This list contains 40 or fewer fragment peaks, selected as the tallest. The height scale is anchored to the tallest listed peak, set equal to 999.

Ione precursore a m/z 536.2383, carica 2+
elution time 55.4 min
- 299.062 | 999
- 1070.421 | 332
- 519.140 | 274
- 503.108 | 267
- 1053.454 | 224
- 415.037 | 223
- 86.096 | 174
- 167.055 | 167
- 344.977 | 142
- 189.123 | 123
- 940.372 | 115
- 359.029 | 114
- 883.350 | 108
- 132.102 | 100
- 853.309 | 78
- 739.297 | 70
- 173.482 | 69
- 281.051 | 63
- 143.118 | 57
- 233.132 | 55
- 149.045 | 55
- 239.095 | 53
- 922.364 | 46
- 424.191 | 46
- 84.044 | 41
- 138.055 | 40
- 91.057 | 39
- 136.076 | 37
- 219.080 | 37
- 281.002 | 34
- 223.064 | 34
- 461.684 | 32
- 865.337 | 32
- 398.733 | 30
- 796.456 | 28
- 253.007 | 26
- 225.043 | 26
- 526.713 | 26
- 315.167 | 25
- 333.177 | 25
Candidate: M(+15.99)IYEGEGSGL [fairly high]
Mods: oxidation on M1
Calculated monoisotopic mass: 1070.4590 Da
Share of listed intensity explained: 22%
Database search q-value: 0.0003
From protein: NADH-ubiquinone oxidoreductase chain 6 (MT-ND6, P03923)
Position in protein: 125-134
Protein's organism: Homo sapiens
Annotation: immonium E-H2O 84.044 | immonium L/I 86.096 | y1+ 132.102 | immonium Y 136.076 | y2+ 189.123 | a2+ 233.132 | y4-H2O+ 315.167 | y4+ 333.177 | b3+ 424.191 | b6+ 739.297 | b8-H2O+ 865.337 | b8+ 883.350 | b9-H2O+ 922.364 | b9+ 940.372

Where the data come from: Source species: Homo sapiens. Conditions of this sample: run type: fraction series; strain: SK-N-MC expressing HLA-A*02:01; material: cells; health: Ewing sarcoma; treatment: untreated; extract: HLA class I peptides (bb7.2 immunoprecipitation); fraction: 7. Enzyme: none (no digestion step). The experiment used Orbitrap Fusion as its mass spectrometer.